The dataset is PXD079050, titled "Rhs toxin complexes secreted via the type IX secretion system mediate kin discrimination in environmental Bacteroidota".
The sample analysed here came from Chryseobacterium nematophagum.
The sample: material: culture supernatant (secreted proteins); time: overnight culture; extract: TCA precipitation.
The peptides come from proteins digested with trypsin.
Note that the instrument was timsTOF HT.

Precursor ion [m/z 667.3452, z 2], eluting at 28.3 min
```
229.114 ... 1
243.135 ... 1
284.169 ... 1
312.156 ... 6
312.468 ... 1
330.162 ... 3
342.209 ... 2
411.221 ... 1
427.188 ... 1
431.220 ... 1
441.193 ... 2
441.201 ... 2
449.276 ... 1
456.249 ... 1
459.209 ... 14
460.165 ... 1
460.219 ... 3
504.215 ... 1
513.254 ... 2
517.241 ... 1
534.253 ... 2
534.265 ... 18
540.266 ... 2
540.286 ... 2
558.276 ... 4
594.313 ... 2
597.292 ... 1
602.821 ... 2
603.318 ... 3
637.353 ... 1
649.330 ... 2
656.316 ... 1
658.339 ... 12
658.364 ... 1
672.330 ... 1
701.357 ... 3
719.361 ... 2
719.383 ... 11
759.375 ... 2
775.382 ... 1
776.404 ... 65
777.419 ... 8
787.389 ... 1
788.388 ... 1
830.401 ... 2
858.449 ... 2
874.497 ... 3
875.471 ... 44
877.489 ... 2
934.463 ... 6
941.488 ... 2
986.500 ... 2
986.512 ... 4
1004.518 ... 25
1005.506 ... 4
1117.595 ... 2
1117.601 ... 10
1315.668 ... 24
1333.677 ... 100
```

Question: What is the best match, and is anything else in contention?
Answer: ESIEVGGKPFDR
Match probability: 99%

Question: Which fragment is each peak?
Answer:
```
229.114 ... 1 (none)
243.135 ... 1 (IE internal)
284.169 ... 1 (none)
312.156 ... 6 (b(3)-H2O)
312.468 ... 1 (none)
330.162 ... 3 (b(3))
342.209 ... 2 (none)
411.221 ... 1 (none)
427.188 ... 1 (none)
431.220 ... 1 (none)
441.193 ... 2 (none)
441.201 ... 2 (b(4)-H2O)
449.276 ... 1 (none)
456.249 ... 1 (none)
459.209 ... 14 (b(4))
460.165 ... 1 (none)
460.219 ... 3 (none)
504.215 ... 1 (none)
513.254 ... 2 (none)
517.241 ... 1 (y(4)-NH3)
534.253 ... 2 (none)
534.265 ... 18 (y(4))
540.266 ... 2 (b(5)-H2O)
540.286 ... 2 (none)
558.276 ... 4 (b(5))
594.313 ... 2 (y(11)-NH3 2+)
597.292 ... 1 (b(6)-H2O)
602.821 ... 2 (y(11) 2+)
603.318 ... 3 (y(11) 2+ iso1)
637.353 ... 1 (none)
649.330 ... 2 (none)
656.316 ... 1 (none)
658.339 ... 12 (precursor-H2O 2+)
658.364 ... 1 (none)
672.330 ... 1 (none)
701.357 ... 3 (none)
719.361 ... 2 (none)
719.383 ... 11 (y(6))
759.375 ... 2 (y(7)-NH3)
775.382 ... 1 (none)
776.404 ... 65 (y(7))
777.419 ... 8 (none)
787.389 ... 1 (none)
788.388 ... 1 (none)
830.401 ... 2 (none)
858.449 ... 2 (y(8)-NH3)
874.497 ... 3 (none)
875.471 ... 44 (y(8))
877.489 ... 2 (none)
934.463 ... 6 (none)
941.488 ... 2 (none)
986.500 ... 2 (y(9)-H2O)
986.512 ... 4 (none)
1004.518 ... 25 (y(9))
1005.506 ... 4 (none)
1117.595 ... 2 (none)
1117.601 ... 10 (y(10))
1315.668 ... 24 (none)
1333.677 ... 100 (precursor)
```

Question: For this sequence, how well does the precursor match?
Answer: The m/z calculates to 667.3410, so the error is +6.3 ppm.

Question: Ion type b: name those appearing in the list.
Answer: b3, b4 and b5.